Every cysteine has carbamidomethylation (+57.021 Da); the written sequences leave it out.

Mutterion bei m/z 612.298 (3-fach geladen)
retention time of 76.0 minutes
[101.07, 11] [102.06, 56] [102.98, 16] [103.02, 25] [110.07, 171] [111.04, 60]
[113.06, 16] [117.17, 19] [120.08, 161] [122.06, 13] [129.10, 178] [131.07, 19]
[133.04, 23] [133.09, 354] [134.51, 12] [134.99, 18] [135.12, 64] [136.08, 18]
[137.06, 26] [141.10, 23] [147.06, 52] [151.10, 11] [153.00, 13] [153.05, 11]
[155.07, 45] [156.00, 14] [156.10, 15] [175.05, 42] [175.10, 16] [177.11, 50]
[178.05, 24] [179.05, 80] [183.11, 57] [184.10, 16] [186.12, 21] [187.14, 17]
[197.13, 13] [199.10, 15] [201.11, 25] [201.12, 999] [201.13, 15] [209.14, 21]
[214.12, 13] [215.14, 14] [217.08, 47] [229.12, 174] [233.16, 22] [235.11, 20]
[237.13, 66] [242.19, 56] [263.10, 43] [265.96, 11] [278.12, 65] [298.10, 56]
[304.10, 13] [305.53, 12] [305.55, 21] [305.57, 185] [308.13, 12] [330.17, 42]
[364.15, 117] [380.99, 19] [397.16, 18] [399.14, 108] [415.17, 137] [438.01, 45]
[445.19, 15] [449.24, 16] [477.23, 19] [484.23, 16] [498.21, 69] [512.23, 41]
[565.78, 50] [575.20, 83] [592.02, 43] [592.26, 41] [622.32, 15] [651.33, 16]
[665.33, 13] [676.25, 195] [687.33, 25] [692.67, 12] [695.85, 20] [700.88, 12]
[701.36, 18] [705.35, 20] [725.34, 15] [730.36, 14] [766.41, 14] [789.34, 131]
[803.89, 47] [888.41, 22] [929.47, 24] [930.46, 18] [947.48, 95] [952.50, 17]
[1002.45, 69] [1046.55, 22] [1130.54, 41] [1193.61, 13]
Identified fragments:
m/z 110.07: imm. H
m/z 120.08: imm. F
m/z 133.04: imm. C(cam)
m/z 179.05: y_1+
m/z 186.12: NV-CO internal
m/z 187.14: LT-CO internal
m/z 197.13: LT-H2O internal
m/z 201.12: a_2+
m/z 209.14: HV-CO internal
m/z 214.12: NV internal
m/z 215.14: LT internal
m/z 217.08: TD internal
m/z 229.12: b_2+
m/z 235.11: DF-CO internal
m/z 237.13: HV internal
m/z 242.19: LK internal
m/z 263.10: DF internal
m/z 278.12: y_2+
m/z 298.10: CH internal
m/z 330.17: b_3+
m/z 364.15: TDF internal
m/z 397.16: y_3-H2O+
m/z 399.14: TCH internal
m/z 415.17: y_3+
m/z 445.19: b_4+
m/z 477.23: LTDF internal
m/z 498.21: TCHV internal
m/z 512.23: LTCH internal
m/z 565.78: y_9++
m/z 575.20: y_4+
m/z 592.26: b_5+
m/z 622.32: y_10++
m/z 676.25: y_5+
m/z 687.33: b_6-H2O+
m/z 695.85: y_11++
m/z 705.35: b_6+
m/z 789.34: y_6+
m/z 803.89: y_13++
m/z 888.41: y_7+
m/z 929.47: b_8-H2O+
m/z 930.46: b_8-NH3+
m/z 947.48: b_8+
m/z 1002.45: y_8+
m/z 1046.55: b_9+
m/z 1130.54: y_9+
First choice: DLTDFLKNVLTCHVC
Match probability: 99%
Chemical formula: C79H127N21O25S2
Calculated mass: 1833.8753 Da
Bonds covered: 13 of 14
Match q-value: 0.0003
Protein match: Collagen alpha-3(VI) chain (Col6a3, E9PWQ3)
Species: Mus musculus
Order not fixed by the main ion series: D1-L2

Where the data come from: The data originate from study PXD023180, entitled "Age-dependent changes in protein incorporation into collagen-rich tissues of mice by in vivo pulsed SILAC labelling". Source species: Mus musculus. Recorded for this sample: treatment: pulsed SILAC heavy lysine diet. Cleavage enzyme: trypsin. Ion dissociation was performed by HCD.